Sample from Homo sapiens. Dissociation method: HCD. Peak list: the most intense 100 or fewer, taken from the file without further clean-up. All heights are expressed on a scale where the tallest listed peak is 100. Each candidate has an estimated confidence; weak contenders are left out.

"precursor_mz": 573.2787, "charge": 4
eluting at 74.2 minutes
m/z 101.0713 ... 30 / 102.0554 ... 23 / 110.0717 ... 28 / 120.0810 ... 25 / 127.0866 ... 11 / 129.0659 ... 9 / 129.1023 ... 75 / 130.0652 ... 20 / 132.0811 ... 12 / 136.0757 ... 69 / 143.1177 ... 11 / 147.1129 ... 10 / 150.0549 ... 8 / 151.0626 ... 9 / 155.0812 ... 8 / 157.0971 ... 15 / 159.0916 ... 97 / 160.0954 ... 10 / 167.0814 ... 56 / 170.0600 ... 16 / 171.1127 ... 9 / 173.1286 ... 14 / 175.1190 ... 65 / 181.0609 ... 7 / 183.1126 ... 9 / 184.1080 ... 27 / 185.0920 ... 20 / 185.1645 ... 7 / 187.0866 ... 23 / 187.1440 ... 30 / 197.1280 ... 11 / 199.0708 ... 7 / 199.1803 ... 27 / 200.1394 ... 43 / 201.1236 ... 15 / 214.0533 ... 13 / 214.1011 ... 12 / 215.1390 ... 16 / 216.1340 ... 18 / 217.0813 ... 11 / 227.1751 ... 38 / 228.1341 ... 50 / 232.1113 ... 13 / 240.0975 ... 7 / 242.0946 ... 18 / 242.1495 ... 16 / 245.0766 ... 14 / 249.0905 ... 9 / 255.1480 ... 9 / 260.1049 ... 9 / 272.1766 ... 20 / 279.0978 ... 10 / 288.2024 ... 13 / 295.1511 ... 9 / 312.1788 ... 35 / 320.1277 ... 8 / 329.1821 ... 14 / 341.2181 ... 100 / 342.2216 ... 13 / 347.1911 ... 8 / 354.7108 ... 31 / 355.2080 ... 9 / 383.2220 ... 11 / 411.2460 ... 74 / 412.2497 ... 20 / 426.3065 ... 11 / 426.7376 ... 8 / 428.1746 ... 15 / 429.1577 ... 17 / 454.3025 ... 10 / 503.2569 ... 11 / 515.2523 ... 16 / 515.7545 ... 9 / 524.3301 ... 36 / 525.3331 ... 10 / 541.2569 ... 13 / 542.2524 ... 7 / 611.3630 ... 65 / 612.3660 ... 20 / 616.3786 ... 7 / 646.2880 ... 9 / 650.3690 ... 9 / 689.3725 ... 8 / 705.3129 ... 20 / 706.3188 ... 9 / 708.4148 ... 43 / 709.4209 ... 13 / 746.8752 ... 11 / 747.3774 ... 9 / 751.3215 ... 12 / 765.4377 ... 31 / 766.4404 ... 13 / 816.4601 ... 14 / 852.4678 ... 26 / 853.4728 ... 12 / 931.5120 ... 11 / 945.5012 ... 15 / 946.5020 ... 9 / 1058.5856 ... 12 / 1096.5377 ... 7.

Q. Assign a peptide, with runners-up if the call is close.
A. QMWISKQEYDESGPSIVHR
Est. probability: 99%

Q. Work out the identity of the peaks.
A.
imm W: 159.0916
y3: 411.2460
imm Y: 136.0757
y5: 611.3630
y1: 175.1190
internal PS-H2O: 167.0814
y6: 708.4148
y4: 524.3301
y2: 312.1788
y6++: 354.7108
y7: 765.4377
a1: 101.0713
imm H: 110.0717
y8: 852.4678
imm E: 102.0554
y3 13C: 412.2497
y5 13C: 612.3660
internal PS: 185.0920
b2-H2O: 242.0946
internal SK: 216.1340
b3-NH3: 429.1577
internal IS: 201.1236
b3-H2O: 428.1746
internal PS-CO: 157.0971
internal DE: 245.0766
internal IS-CO: 173.1286
y6 13C: 709.4209
a2: 232.1113
y7 13C: 766.4404
b4-H2O: 541.2569
y8 13C: 853.4728
y7++: 383.2220
internal ES: 217.0813
internal GP-CO: 127.0866
y4 13C: 525.3331
internal YD: 279.0978
imm W 13C: 160.0954
b2: 260.1049
y2-NH3: 295.1511
internal IS-H2O: 183.1126
b10-H2O++: 646.2880
internal GP: 155.0812
y8++: 426.7376
internal ES-H2O: 199.0708
y10: 1096.5377